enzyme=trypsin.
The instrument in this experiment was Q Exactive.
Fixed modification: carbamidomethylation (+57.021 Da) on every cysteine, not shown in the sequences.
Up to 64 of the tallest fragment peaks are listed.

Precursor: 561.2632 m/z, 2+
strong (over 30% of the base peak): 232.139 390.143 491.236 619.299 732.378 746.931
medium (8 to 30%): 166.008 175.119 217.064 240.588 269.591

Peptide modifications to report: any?
Yes, it bears oxidation on M1.

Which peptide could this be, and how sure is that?
M[+15.9949]NQIQMQGR
Chance of being right: 99%

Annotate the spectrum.
175.12  y1
232.14  y2
390.14  b3
491.24  y4
619.30  y5
732.38  y6

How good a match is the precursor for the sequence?
Calc. m/z 561.2632, error +0.1 ppm.

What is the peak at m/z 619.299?
Identity of m/z 619.299: y5 - the last 5 residues (QMQGR), charge 1+.